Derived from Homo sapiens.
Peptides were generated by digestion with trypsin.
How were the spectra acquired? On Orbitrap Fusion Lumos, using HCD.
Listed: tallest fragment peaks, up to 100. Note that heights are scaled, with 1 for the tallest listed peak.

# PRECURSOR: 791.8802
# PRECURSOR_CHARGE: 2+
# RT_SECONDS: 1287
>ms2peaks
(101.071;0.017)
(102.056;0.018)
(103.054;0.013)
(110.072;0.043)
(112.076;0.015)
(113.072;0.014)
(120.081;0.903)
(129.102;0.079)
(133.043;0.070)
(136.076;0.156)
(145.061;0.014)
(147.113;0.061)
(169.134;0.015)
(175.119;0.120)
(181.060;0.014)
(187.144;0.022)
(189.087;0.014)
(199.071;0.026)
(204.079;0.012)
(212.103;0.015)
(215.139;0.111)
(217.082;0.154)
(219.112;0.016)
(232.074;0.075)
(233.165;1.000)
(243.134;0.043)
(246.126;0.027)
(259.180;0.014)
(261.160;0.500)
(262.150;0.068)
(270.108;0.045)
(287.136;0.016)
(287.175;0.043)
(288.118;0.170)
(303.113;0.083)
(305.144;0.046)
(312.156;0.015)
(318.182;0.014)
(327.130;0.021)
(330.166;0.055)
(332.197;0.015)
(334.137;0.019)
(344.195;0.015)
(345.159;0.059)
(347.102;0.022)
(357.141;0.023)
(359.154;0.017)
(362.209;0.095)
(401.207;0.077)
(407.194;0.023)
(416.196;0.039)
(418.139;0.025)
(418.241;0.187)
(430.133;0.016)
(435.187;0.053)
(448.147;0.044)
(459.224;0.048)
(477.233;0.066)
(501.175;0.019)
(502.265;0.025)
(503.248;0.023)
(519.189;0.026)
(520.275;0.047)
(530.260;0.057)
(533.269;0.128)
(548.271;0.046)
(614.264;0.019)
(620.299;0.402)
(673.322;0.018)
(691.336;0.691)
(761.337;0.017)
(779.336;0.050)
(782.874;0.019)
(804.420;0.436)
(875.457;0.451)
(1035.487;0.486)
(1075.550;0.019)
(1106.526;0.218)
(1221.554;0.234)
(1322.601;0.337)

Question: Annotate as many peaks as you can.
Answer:
* 175.119 = y1 +R
* 262.150 = y2 +S
* 418.241 = y3 +K(+27.99)
* 533.269 = y4 +D
* 620.299 = y5 +S
* 691.336 = y6 +A
* 804.420 = y7 +L
* 875.457 = y8 +A
* 1035.487 = y9 +C(+57.02)
* 1106.526 = y10 +A
* 1221.554 = y11 +D
* 1322.601 = y12 +T
* 261.160 = b2 +FL
* 362.209 = b3 +T
* 477.233 = b4 +D
* 548.271 = b5 +A
* 779.336 = b7 +C(+57.02)A
* 673.322 = y6-H2O
* 344.195 = b3-H2O
* 459.224 = b4-H2O
* 530.260 = b5-H2O
* 233.165 = a2
* 520.275 = a5
* 782.874 = prec-H2O 2+
* 187.144 = LT-CO internal
* 189.087 = TD-CO internal
* 199.071 = TD-H2O internal
* 204.079 = AC(+57.02)-CO internal
* 215.139 = LT internal
* 217.082 = TD internal
* 232.074 = AC(+57.02) internal
* 270.108 = TDA-H2O internal
* 288.118 = TDA internal
* 303.113 = AC(+57.02)A internal
* 312.156 = LTD-H2O internal
* 330.166 = LTD internal
* 345.159 = C(+57.02)AL internal
* 347.102 = DAC(+57.02) internal
* 359.154 = SDK(+27.99) internal
* 416.196 = AC(+57.02)AL internal
* 418.139 = DAC(+57.02)A internal
* 448.147 = TDAC(+57.02) internal
* 120.081 = immonium F
* 133.043 = immonium C(cam)

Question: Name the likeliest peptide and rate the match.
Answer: FLTDAC(+57.02)ALASDK(+27.99)SR
Confidence: 0.90

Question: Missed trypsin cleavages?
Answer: None.

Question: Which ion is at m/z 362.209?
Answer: m/z 362.209 is identified as b3, representing the first 3 residues (FLT), charge 1+.

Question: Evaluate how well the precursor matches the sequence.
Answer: The computed m/z is 791.8801; the error is therefore +0.1 ppm.